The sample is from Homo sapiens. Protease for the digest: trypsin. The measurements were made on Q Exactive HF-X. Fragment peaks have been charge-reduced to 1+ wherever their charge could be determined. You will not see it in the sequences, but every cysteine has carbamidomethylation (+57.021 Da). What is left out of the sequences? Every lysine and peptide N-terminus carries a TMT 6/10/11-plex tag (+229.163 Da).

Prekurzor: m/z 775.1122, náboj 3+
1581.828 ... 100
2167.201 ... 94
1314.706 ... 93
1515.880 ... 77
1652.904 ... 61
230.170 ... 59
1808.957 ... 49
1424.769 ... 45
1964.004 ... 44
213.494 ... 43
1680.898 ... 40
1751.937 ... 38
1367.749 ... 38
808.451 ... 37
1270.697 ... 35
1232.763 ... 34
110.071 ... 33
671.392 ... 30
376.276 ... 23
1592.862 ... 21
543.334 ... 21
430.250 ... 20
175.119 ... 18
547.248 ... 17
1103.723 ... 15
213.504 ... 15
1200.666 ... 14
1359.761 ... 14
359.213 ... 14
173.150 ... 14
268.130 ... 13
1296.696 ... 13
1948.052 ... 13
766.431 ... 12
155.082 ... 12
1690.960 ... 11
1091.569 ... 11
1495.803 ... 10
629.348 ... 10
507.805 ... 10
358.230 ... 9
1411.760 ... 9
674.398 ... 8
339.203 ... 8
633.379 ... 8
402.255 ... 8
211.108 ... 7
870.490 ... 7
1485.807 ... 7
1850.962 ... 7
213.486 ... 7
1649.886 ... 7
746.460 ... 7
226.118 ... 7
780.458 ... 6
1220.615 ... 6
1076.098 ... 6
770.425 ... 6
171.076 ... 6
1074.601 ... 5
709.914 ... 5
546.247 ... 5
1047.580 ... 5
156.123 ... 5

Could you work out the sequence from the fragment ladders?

Precursor neutral mass is 2322.315 Da (m/z 775.1122, charge state 3+).

The y-ion series, read from the C-terminus, with a start of 19.018 (water plus a proton):
y1 376.276: +357.258 = K(+229.16)
y3 633.379: +257.103 = a gap that may be A + W, or C(+57.02) + P, or E + Q (this step gives no order)
y4 746.460: +113.081 = L/I
y5 1103.723: +357.263 = K(+229.16)
y6 1232.763: +129.040 = E
y? 1515.880: +283.117 = a gap that may be P + W (this step gives no order)
What remains between the final y ion and the whole peptide (MH+)? 807.44 = residues not identified by this step

b-ion ladder, read starting at the N-terminus, from a single proton (1.007):
b1 359.213: +358.206 = E with the terminal +229.16
b2 430.250: +71.037 = A
b3 543.334: +113.084 = L/I
b4 671.392: +128.058 = Q
b5 808.451: +137.059 = H
b? 1091.569: +283.118 = a gap that may be P + W (this step gives no order)
b? 1220.615: +129.046 = E
b? 1690.960: +470.345 = a gap that may be K(+229.16) + L/I (this step gives no order)
b? 1948.052: +257.092 = a gap that may be C(+57.02) + P, or E + Q (this step gives no order)
Subtracting water and the last b ion from MH+: 357.26 = K(+229.16)

These singly charged ions give only part of the sequence: EALQH(283.118 Da)EKL(257.092 Da)K. Read L as L or I.

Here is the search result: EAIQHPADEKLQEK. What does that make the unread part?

- PAD: calculated 283.117, observed 283.118
- QE: calculated 257.101, observed 257.092
The peptide's calculated mass is 2322.315 Da.

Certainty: 99%
Assignments:
1515.880	y9+
230.170	intact tag
808.451	b5+
1232.763	y6+
110.071	immonium H
671.392	b4+
376.276	y1+
543.334	b3+
430.250	b2+
1103.723	y5+
359.213	b1+
1948.052	b13+
1690.960	b11+
1091.569	b8+
674.398	y7++
633.379	y3+
402.255	a2+
746.460	y4+
780.458	a5+
1220.615	b9+
770.425	int. PADEK
709.914	y8++